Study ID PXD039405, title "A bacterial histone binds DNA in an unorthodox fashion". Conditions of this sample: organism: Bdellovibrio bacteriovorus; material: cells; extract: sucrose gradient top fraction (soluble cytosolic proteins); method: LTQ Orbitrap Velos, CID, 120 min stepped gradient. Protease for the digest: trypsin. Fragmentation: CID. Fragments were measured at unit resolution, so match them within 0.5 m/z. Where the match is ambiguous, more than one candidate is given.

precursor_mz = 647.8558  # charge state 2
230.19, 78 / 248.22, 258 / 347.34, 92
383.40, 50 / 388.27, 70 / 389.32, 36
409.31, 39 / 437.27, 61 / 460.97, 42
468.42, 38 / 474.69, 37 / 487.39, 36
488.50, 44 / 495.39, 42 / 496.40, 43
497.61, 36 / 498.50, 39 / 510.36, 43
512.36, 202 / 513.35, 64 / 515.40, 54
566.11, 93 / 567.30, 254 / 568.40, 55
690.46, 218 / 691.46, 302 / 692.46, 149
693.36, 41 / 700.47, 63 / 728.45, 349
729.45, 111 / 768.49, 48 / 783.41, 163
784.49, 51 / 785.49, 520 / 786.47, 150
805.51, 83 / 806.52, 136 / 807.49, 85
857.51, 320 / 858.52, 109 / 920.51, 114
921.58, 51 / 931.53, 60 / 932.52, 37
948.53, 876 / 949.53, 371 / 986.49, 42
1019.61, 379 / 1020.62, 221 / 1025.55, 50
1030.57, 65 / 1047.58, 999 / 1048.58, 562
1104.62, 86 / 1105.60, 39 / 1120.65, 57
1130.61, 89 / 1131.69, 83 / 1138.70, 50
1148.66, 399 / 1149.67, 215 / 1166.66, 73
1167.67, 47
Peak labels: 248.22 y2 | 347.34 y3 | 510.36 y4 | 567.30 y5 | 783.41 y7 | 1025.55 y9 | 1138.70 y10 | 383.40 b3 | 512.36 b4 | 728.45 b6 | 785.49 b7 | 948.53 b8 | 1047.58 b9 | 1148.66 b10 | 230.19 y2-H2O | 495.39 b4-NH3 | 768.49 b7-NH3 | 931.53 b8-NH3 | 1030.57 b9-NH3 | 1130.61 b10-H2O | 700.47 a6 | 920.51 a8 | 568.40 y5 isotope | 729.45 b6 isotope | 784.49 y7 isotope | 786.47 b7 isotope | 932.52 b8-NH3 isotope | 949.53 b8 isotope | 1048.58 b9 isotope | 1149.67 b10 isotope
Peptide matches:
  RILESEGYVTK (high)
Mods: none
Formula: C57H95N15O19
Calculated mass: 1293.6929 Da
Precursor mass error: +3.2 ppm
Share of listed intensity explained: 66%
Cleavages seen: 9 of 10
Measured neutral mass: 1293.697 Da
Residues the ladder does not order: S5-E6